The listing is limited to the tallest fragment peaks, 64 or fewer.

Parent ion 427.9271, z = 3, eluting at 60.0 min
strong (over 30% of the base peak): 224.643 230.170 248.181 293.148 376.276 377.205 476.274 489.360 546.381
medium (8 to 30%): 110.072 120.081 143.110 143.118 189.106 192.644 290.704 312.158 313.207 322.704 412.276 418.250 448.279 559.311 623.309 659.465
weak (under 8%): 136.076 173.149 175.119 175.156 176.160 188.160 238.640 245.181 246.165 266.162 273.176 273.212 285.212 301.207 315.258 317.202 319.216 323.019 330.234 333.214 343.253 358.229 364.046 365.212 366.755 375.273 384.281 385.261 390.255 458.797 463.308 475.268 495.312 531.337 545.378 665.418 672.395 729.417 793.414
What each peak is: 376.276 = y1, 476.274 = b2, 230.170 = cleaved tag, 546.381 = y3, 377.205 = b1, 489.360 = y2, 623.309 = b3, 559.311 = b3-CH4SO, 412.276 = b2-CH4SO, 659.465 = y4, 448.279 = a2, 729.417 = b5-CH4SO, 245.181 = y2^2, 793.414 = b5, 330.234 = y4^2, 672.395 = b4-CH4SO
Top candidate: [+229.1629]-M[+15.9949]VM[+15.9949]LGLK[+229.1629]
Match probability: 0.99
Calculated mass: 1280.7602 Da; Mass error: -0.6 ppm; Matched intensity: 51%; From protein: Valine--tRNA ligase (Vars1, Q9Z1Q9); Position in protein: 832-838

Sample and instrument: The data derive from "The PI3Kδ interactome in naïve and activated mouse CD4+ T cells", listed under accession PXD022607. This one is from Mus musculus. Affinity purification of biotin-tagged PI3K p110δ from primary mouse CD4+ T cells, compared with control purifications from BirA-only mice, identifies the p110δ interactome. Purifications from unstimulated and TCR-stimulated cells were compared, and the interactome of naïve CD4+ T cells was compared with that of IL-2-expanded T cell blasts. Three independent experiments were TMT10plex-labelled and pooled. Conditions of this sample: material: CD4+ T cell blasts; extract: streptavidin affinity purification; mixed: p110δ-AviTag vs control pull-down, unstimulated vs TCR-stimulated. Digest: trypsin. Fragmentation by HCD; spectra measured on Q Exactive Plus.